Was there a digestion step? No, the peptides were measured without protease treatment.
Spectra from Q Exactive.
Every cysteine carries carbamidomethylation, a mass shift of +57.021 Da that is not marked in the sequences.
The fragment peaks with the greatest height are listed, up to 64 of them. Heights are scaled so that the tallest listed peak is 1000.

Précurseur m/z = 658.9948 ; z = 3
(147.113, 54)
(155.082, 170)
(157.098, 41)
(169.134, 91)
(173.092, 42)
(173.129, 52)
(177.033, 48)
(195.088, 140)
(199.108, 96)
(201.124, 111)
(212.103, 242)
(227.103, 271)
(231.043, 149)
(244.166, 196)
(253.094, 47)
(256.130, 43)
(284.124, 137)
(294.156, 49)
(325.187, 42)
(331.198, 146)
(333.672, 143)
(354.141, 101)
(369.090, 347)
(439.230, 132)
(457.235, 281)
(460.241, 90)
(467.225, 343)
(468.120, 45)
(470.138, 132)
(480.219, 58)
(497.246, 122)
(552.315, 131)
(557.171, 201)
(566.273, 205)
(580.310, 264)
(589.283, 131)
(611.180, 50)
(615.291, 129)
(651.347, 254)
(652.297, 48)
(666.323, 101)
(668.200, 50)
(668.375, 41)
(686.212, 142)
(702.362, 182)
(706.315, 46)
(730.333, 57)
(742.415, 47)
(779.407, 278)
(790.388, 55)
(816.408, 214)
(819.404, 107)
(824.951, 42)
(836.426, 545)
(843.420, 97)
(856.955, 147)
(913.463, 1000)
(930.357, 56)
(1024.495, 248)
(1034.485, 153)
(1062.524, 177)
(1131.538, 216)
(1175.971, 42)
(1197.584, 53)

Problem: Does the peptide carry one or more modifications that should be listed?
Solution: Negative.

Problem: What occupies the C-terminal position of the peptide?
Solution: Lysine [K].

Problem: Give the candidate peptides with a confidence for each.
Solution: ITDHIAQGPEPNLEESPK (near certain)

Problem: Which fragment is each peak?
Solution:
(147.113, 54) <y1>
(155.082, 170) <int(GP)>
(157.098, 41) <y3-H2O++>
(169.134, 91) <unassigned>
(173.092, 42) <unassigned>
(173.129, 52) <unassigned>
(177.033, 48) <unassigned>
(195.088, 140) <unassigned>
(199.108, 96) <int(PE-CO)>
(201.124, 111) <unassigned>
(212.103, 242) <int(PN)>
(227.103, 271) <int(PE)>
(231.043, 149) <unassigned>
(244.166, 196) <y2>
(253.094, 47) <int(DH)>
(256.130, 43) <unassigned>
(284.124, 137) <int(GPE)>
(294.156, 49) <unassigned>
(325.187, 42) <int(PNL)>
(331.198, 146) <y3>
(333.672, 143) <unassigned>
(354.141, 101) <int(TDH)>
(369.090, 347) <unassigned>
(439.230, 132) <a4>
(457.235, 281) <y8++>
(460.241, 90) <y4>
(467.225, 343) <b4>
(468.120, 45) <unassigned>
(470.138, 132) <unassigned>
(480.219, 58) <unassigned>
(497.246, 122) <unassigned>
(552.315, 131) <a5>
(557.171, 201) <unassigned>
(566.273, 205) <unassigned>
(580.310, 264) <b5>
(589.283, 131) <y5>
(611.180, 50) <unassigned>
(615.291, 129) <unassigned>
(651.347, 254) <b6>
(652.297, 48) <unassigned>
(666.323, 101) <unassigned>
(668.200, 50) <unassigned>
(668.375, 41) <unassigned>
(686.212, 142) <unassigned>
(702.362, 182) <y6>
(706.315, 46) <unassigned>
(730.333, 57) <unassigned>
(742.415, 47) <unassigned>
(779.407, 278) <b7>
(790.388, 55) <unassigned>
(816.408, 214) <y7>
(819.404, 107) <b8-NH3>
(824.951, 42) <unassigned>
(836.426, 545) <b8>
(843.420, 97) <unassigned>
(856.955, 147) <unassigned>
(913.463, 1000) <y8>
(930.357, 56) <unassigned>
(1024.495, 248) <y9-H2O>
(1034.485, 153) <unassigned>
(1062.524, 177) <b10>
(1131.538, 216) <unassigned>
(1175.971, 42) <unassigned>
(1197.584, 53) <unassigned>